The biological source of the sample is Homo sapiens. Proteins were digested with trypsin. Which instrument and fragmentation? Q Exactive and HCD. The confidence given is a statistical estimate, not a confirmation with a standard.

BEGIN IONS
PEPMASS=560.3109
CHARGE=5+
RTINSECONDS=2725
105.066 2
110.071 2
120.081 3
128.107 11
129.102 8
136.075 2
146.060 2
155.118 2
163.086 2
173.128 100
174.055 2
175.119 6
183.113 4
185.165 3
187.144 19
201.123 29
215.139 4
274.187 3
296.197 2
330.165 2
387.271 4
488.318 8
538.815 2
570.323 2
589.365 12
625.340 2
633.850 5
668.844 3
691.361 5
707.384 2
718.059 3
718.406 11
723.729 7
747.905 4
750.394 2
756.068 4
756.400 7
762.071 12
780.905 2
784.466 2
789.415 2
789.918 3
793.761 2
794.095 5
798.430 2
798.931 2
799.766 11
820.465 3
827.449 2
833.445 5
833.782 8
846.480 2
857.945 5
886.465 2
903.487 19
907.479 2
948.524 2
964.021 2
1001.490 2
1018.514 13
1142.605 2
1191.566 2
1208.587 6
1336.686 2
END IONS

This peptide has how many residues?
Its length is 25 residues.

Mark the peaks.
110.07: imm(H) | 173.13: a2 | 175.12: y1 | 183.11: b2-H2O | 187.14: internal-TL-CO | 201.12: b2 | 215.14: internal-TL | 274.19: y2 | 330.17: internal-TLD | 387.27: y3 | 488.32: y4 | 589.37: y5 | 668.84: y11²⁺ | 718.41: y6 | 723.73: y19³⁺ | 762.07: y20³⁺ | 780.91: y13-NH3²⁺ | 789.42: y13²⁺ | 789.92: y13²⁺+i | 799.77: y21³⁺ | 833.45: y22³⁺ | 833.78: y22³⁺+i | 857.95: y14²⁺ | 886.47: y8-NH3 | 903.49: y8 | 907.48: y15²⁺ | 964.02: y16²⁺ | 1001.49: y9-NH3 | 1018.51: y9 | 1142.61: y20²⁺ | 1191.57: y10-NH3 | 1208.59: y10 | 1336.69: y11

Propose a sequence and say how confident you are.
SIVTLDGGKLVHLQKW[+3.9949]DGQETTLVR (90%)

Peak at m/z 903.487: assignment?
m/z 903.487 is due to y8, that is, the last 8 residues (GQETTLVR), charge 1+.

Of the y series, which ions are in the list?
y1, y2, y3, y4, y5, y6, y8, y9, y10, y11, y13, y14, y15, y16, y19, y20, y21 and y22.

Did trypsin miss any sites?
2, after K9 and K15.